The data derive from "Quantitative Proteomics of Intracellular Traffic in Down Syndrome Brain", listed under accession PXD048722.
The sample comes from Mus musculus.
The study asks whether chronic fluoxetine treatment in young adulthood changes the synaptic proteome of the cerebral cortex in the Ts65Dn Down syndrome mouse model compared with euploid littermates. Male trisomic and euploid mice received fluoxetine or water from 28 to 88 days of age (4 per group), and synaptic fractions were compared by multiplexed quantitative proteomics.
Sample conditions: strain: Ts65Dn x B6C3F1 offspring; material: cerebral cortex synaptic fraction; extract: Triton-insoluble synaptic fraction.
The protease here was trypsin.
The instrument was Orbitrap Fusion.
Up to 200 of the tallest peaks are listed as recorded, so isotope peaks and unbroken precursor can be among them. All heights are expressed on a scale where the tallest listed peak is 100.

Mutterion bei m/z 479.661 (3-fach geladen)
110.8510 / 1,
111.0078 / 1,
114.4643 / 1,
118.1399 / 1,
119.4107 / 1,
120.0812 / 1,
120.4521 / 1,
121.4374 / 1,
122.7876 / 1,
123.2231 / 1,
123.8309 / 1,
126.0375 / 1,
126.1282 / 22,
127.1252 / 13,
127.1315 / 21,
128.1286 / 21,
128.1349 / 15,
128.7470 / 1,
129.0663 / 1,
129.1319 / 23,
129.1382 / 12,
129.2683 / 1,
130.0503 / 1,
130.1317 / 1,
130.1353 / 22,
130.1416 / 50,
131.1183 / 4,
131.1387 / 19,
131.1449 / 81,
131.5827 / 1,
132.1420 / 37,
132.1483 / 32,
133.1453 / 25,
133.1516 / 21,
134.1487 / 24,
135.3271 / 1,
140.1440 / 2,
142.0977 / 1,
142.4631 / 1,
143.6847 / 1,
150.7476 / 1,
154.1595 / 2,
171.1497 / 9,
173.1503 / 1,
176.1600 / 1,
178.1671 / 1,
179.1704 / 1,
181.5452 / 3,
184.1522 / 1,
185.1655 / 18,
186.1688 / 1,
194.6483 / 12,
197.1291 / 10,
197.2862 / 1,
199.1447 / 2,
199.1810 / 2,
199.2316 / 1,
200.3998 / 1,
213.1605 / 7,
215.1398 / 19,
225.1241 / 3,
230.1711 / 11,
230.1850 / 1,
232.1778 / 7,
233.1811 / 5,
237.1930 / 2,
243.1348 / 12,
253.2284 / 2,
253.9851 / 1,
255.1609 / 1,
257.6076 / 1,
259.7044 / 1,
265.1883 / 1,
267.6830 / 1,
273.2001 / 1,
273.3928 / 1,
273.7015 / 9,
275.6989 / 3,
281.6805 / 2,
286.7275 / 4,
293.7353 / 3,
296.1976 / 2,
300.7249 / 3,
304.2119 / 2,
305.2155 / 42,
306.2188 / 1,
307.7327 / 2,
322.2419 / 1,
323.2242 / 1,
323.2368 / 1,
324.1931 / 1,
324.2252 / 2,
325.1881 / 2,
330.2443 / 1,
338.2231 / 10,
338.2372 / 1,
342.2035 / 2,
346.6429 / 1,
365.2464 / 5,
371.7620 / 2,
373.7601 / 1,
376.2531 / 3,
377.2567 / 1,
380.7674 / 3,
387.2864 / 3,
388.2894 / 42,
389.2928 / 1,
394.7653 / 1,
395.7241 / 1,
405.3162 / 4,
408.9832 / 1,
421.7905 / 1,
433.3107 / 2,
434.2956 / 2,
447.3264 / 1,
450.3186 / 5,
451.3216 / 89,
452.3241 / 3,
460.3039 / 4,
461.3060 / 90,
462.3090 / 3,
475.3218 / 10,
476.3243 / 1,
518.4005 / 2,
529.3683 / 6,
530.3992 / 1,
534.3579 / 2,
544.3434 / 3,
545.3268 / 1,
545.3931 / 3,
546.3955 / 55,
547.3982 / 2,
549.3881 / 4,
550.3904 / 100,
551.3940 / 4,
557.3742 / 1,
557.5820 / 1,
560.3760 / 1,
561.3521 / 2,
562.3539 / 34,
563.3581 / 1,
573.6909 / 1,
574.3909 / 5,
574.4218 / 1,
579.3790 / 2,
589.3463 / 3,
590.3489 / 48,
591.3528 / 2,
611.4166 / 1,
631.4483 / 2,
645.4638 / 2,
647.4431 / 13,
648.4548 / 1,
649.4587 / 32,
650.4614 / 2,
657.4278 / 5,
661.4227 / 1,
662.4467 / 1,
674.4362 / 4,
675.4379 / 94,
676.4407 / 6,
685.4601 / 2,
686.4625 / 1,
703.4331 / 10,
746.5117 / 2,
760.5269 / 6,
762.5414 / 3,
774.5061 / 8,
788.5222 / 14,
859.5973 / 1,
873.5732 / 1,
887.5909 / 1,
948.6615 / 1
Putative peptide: IK(tmtpro)ELVVK(tmtpro)
ID confidence: 0.95
Runners-up: nothing close
Elemental formula: C55[13C]14H123N11[15N]4O16
Bond coverage: 6 of 6
Taxon: Mus musculus
Measured neutral mass: 1435.961 Da
Residues whose order the peaks leave open: none
Ion assignments:
ion	m/z
tag reporter	126.13
tag reporter	127.13
tag reporter	127.13
tag reporter	128.13
tag reporter	128.13
tag reporter	129.13
tag reporter	129.14
tag reporter	130.13
tag reporter	130.14
tag reporter	130.14
tag reporter	131.14
tag reporter	131.14
tag reporter	132.14
tag reporter	132.15
tag reporter	133.15
tag reporter	133.15
tag reporter	134.15
int VV-CO	171.15
int LV-CO	185.17
int LV-CO 13C	186.17
int VV	199.14
int LV	213.16
int EL-CO	215.14
int EL-H2O	225.12
int EL	243.13
b2-NH3++	265.19
b2++	273.70
y2++	275.70
cleaved tag	305.22
cleaved tag 13C	306.22
int ELV-H2O	324.19
b3++	338.22
int ELV	342.20
b4++	394.77
y1-H2O	433.31
y1-NH3	434.30
y1	451.32
y1 13C	452.32
a2	518.40
b2-NH3	529.37
int K(tmtpro)E-CO	534.36
int K(tmtpro)E-H2O	544.34
b2	546.40
b2 13C	547.40
y2	550.39
y2 13C	551.39
int K(tmtpro)E	562.35
int K(tmtpro)E 13C	563.36
y3-H2O	631.45
a3	647.44
y3	649.46
y3 13C	650.46
b3-H2O	657.43
y6++	662.45
b3	675.44
b3 13C	676.44
a4	760.53
y4	762.54
int K(tmtpro)ELV	774.51
b4	788.52
a5	859.60
y5-H2O	873.57
b5	887.59